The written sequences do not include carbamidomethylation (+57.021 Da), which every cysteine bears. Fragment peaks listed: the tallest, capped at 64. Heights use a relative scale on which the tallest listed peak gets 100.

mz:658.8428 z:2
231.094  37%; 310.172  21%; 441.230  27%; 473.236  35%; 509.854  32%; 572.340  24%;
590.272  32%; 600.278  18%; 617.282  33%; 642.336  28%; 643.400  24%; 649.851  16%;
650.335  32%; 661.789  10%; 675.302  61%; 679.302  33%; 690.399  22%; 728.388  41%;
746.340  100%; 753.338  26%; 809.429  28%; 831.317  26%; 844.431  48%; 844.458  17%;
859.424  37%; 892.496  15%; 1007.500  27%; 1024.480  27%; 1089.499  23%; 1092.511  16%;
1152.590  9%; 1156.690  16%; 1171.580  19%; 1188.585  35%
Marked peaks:
| m/z | ion |
|---|---|
| 746.34 | y6 |
| 675.30 | y5 |
| 844.43 | b8 |
| 859.42 | y7 |
| 473.24 | y3 |
| 1188.59 | y10 |
| 650.34 | parent-NH3++ |
| 441.23 | b4-NH3 |
| 1007.50 | b9 |
| 1089.50 | y9 |
| 310.17 | y2 |
Candidates, best first: {"KVTELASDYYK": 0.99}
Mods: none; Chemical formula: C60H93N13O20; Calculated monoisotopic mass: 1315.6660 Da; Error: +3.8 ppm; Taxon: Flavobacterium johnsoniae; Measured neutral mass: 1315.671 Da; Residues whose order the peaks leave open: T3-E4, S7-D8, Y10-K11

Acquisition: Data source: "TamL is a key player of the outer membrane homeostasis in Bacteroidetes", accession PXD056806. Sample origin: Flavobacterium johnsoniae. The sample: medium: CYE medium. Digestion was done with trypsin. The measurements were made on timsTOF Pro.